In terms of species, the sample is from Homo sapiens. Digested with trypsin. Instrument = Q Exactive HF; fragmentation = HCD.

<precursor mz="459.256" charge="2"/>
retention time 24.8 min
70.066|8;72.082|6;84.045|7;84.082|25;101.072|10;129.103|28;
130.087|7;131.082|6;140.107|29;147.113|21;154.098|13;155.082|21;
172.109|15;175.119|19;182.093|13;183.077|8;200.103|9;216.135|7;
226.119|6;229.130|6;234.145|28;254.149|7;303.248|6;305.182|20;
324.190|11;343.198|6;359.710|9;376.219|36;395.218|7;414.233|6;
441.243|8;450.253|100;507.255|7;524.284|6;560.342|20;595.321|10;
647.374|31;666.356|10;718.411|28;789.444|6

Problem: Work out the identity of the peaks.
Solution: [(84.045, "immonium Q-17"), (84.082, "immonium K-17"), (101.072, "a1"), (129.103, "y1-18"), (130.087, "y1-17"), (147.113, "y1"), (172.109, "a2"), (182.093, "b2-18"), (183.077, "b2-17"), (200.103, "b2"), (216.135, "y2-18"), (234.145, "y2"), (305.182, "y3"), (324.190, "y6^2+"), (343.198, "internal ASK(prop)"), (359.710, "y7^2+"), (376.219, "y4"), (414.233, "internal AASK(prop)"), (450.253, "precursor-18^2+"), (524.284, "b5-18"), (560.342, "y5"), (595.321, "b6-18"), (647.374, "y6"), (666.356, "b7-18"), (718.411, "y7"), (789.444, "y8")]

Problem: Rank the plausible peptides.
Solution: QAASK(prop)AASK, high, 90%

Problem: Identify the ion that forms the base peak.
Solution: The ion observed at m/z 450.253 is precursor-18^2+. It represents the whole peptide after loss of water.